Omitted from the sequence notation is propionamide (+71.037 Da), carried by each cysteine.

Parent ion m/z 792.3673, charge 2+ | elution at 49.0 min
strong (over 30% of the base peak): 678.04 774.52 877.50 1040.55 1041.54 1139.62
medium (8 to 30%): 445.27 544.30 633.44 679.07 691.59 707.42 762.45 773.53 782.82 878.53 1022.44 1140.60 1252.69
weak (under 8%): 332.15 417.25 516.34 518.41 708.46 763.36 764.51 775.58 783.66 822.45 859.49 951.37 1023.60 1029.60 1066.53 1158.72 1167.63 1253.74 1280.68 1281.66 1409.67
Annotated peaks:
- 518.41: y4
- 633.44: y5
- 762.45: y6
- 877.50: y7
- 1040.55: y8
- 1139.62: y9
- 1252.69: y10
- 691.59: y11^2
- 332.15: b3
- 445.27: b4
- 544.30: b5
- 707.42: b6
- 822.45: b7
- 951.37: b8
- 1066.53: b9
- 1167.63: b10
- 1280.68: b11
- 1409.67: b12
- 859.49: y7-H2O
- 1022.44: y8-H2O
- 516.34: a5
- 708.46: b6+i
- 763.36: y6+i
- 878.53: y7+i
- 1041.54: y8+i
- 1140.60: y9+i
- 1253.74: y10+i
- 1281.66: b11+i
Best match: AMEIVYDEDTLER
Est. probability: 0.99
Modified residues: none
Formula: C67H106N16O26S
Backbone bonds with an ion: 11 of 12
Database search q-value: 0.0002
Precursor neutral mass: 1582.720 Da

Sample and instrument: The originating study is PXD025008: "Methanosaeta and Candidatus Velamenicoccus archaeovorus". Experimental condition: run type: fraction series; organism: Methanosaeta and Candidatus Velamenicoccus archaeovorus (enrichment culture); material: cells; medium: methanogenic medium with limonene as carbon source; extract: 10 000 S pellet (10kS cells); fraction: gel slice 04. The peptides result from digestion with trypsin. The mass spectrometer used was LTQ Orbitrap Velos, with CID as the fragmentation method. Fragment masses are of low resolution, good to about 0.5 m/z.